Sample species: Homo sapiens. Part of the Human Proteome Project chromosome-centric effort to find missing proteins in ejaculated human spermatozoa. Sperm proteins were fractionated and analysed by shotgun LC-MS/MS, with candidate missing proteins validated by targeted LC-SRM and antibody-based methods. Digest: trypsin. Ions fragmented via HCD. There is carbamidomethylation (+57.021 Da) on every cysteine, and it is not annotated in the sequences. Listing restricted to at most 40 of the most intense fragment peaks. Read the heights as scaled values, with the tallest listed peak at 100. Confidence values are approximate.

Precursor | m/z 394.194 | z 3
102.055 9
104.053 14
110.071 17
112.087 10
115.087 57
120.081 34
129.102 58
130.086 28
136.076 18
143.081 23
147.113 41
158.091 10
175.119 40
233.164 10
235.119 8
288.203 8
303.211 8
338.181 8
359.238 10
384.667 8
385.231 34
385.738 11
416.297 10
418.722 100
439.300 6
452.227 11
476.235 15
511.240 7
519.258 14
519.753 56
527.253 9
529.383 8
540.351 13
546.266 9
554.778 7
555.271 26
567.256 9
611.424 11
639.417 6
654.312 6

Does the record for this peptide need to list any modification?
Yes, record deamidation on N4.

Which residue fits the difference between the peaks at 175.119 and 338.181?
The spacing comes out at 163.062. That corresponds to tyrosine (Y), residue mass 163.063.

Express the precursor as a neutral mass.
The neutral mass is 1179.560 Da, from (m/z − 1.00728) × 3.

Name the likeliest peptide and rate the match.
AASN[Deamidated]LRDNYR
Estimated probability: 99%

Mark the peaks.
y1	175.12
y2	338.18
y3	452.23
y4	567.26
y6++	418.72
y7++	476.24
y8++	519.75
y9++	555.27
b2	143.08
y1-NH3	158.09
y8-NH3++	511.24
y9-H2O++	546.27
a2	115.09
Imm-R-NH3	112.09
Imm-Y	136.08

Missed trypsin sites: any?
n = 1; after R6.

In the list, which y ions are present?
y1, y2, y3, y4, y6, y7, y8 and y9.

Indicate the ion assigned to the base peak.
m/z 418.722 is assigned as y6++, that is, the last 6 residues (LRDNYR), charge 2+.